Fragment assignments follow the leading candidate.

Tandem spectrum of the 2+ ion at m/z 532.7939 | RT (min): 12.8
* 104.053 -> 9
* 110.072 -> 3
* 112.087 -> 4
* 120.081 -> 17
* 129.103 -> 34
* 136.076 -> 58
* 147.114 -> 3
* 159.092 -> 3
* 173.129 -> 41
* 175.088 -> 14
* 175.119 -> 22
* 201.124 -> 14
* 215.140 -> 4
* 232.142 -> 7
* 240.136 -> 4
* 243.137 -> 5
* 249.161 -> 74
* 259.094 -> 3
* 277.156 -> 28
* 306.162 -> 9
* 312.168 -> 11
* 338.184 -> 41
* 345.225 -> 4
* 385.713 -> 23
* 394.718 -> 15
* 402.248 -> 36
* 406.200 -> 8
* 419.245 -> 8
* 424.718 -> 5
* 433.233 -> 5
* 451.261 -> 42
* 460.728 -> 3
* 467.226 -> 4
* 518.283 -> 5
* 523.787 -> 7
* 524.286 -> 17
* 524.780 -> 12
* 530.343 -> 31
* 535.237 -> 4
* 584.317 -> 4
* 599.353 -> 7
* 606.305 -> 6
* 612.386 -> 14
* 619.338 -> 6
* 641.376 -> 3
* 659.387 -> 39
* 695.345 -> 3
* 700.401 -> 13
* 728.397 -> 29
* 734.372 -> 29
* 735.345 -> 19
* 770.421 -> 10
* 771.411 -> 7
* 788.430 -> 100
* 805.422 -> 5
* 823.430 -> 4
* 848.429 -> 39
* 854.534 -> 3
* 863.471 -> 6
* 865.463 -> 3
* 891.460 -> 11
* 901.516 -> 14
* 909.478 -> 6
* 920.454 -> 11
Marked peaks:
- y1, 175.12
- y2, 232.14
- y3, 345.23
- y4, 402.25
- y5, 530.34
- y6, 659.39
- y7, 788.43
- y7^2, 394.72
- y8, 901.52
- y8^2, 451.26
- b2, 277.16
- b3, 406.20
- y6-H2O, 641.38
- y7-H2O, 770.42
- y7-NH3, 771.41
- y7-H2O^2, 385.71
- a2, 249.16
- precursor-H2O^2, 523.79
- LE-CO internal, 215.14
- LE internal, 243.14
- EE internal, 259.09
- Imm-R-NH3, 112.09
- Imm-Y, 136.08
Best match: YLEEKGLGR
Probability correct: 99%
Elemental formula: C47H77N13O15; Calculated monoisotopic mass: 1063.5662 Da; Precursor mass error: +6.6 ppm; Explained intensity: 53%; Measured neutral mass: 1063.573 Da; Cleavage: one end was not made by the enzyme

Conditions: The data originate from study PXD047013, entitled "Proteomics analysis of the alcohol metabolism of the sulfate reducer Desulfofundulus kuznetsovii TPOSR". Sample from Desulfofundulus sp. TPOSR. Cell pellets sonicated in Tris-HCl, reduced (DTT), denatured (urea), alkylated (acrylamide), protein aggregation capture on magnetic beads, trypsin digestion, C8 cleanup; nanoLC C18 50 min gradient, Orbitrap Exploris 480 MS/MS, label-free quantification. Peptides were generated by digestion with trypsin. These are HCD spectra acquired on Orbitrap Exploris 480.